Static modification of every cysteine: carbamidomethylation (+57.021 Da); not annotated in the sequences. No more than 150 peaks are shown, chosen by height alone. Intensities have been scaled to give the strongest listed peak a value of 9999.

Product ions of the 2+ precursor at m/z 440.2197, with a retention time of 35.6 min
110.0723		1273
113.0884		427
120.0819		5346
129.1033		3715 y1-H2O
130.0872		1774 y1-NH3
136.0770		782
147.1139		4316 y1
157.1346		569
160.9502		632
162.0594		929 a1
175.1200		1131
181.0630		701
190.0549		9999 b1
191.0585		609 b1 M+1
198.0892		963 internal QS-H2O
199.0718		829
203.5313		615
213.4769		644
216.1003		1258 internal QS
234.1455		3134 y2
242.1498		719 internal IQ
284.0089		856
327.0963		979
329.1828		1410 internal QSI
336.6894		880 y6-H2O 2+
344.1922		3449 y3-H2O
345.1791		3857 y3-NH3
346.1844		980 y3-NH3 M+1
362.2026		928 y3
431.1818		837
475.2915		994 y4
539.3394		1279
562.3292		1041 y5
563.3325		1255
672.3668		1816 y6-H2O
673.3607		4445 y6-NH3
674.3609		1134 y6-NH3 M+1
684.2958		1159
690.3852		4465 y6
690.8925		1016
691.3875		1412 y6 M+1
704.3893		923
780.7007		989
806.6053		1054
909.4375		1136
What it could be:
#1 [Acetyl]-M[Oxidation]QSIQSK, probability 99%
Mods: acetylation on the N-terminus and oxidation on M1 | Protein: Ankyrin repeat and SOCS box protein 8 (ASB8, Q9H765) | Protein positions: 9-15 | Species: Homo sapiens | Observed mass: 878.425 Da

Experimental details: Sample source (organism): Homo sapiens. MS/MS fragmentation: HCD.